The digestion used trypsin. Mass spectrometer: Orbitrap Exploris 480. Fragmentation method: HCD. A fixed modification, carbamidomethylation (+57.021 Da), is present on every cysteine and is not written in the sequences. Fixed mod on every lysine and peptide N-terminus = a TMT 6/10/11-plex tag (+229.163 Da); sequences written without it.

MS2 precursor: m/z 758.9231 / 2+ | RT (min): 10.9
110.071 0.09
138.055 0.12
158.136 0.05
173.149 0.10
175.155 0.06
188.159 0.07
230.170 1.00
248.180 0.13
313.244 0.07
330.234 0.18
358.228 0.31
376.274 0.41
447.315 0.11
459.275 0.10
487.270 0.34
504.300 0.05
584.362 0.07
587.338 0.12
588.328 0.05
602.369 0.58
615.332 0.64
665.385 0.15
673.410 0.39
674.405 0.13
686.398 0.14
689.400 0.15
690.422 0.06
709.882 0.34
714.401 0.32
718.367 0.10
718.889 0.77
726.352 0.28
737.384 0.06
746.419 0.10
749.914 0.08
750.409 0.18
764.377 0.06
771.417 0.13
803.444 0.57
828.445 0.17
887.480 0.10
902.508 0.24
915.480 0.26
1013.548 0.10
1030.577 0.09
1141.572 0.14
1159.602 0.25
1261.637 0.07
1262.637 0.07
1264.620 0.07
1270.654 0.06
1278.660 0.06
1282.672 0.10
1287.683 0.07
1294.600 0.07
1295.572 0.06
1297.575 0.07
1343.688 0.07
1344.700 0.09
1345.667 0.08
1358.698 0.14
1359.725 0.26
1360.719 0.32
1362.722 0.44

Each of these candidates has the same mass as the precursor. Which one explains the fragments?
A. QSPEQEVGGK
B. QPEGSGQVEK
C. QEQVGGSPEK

C = QEQVGGSPEK. Matching the b and y ions to the spectrum gives 4 for A, 4 for B and 16 for C.

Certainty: high, 99%
Annotation: 230.170 tag ion, 615.332 b(3), 602.369 y(3), 803.444 y(6), 376.274 y(1), 487.270 b(2), 714.401 b(4), 358.228 b(1), 915.480 b(7), 1159.602 y(9), 902.508 y(7), 330.234 a(1), 750.409 prec-17^2, 828.445 b(6), 689.400 y(4), 1141.572 b(9), 686.398 a(4), 771.417 b(5), 587.338 a(3), 887.480 a(7), 459.275 a(2), 1013.548 y(8)-17, 746.419 y(5), 1030.577 y(8), 749.914 prec-18^2, 584.362 y(3)-18